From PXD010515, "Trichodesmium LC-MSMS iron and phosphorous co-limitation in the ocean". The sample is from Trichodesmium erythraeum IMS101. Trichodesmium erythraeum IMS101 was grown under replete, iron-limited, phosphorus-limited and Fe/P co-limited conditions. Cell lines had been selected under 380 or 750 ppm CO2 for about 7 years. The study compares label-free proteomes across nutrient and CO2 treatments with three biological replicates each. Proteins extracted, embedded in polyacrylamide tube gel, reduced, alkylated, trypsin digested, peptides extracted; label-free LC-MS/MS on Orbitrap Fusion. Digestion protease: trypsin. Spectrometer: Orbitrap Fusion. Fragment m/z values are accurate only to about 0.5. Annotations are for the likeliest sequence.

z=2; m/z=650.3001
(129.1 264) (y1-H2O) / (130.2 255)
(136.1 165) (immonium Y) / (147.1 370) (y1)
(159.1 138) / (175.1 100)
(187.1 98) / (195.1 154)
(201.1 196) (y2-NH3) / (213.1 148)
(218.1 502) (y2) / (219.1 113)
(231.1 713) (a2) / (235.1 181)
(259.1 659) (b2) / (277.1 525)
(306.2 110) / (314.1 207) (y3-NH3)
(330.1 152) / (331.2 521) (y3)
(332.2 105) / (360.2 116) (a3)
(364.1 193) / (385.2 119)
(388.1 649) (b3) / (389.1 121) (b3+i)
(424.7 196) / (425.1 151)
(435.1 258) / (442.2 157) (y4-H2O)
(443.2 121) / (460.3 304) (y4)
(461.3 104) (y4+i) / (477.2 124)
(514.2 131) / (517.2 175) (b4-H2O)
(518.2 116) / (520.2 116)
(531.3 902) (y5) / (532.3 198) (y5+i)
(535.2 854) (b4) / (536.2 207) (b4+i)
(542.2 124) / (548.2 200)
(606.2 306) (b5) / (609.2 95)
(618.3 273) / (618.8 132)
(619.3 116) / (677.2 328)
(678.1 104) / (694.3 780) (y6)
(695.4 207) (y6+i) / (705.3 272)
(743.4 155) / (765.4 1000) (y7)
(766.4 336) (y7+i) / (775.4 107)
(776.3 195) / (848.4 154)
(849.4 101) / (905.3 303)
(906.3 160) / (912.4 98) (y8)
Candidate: [-17.0265]-QFEM[+15.9949]AYAELAK, probability 0.99
Monoisotopic mass: 1298.5853 Da
Error: +0.3 ppm
Share of listed intensity explained: 61%
Protein match: 5-methyltetrahydropteroyltriglutamate--homocysteine methyltransferase (metE, Q117R7)
Residues: 216-226
Order taken from the database: Q1-F2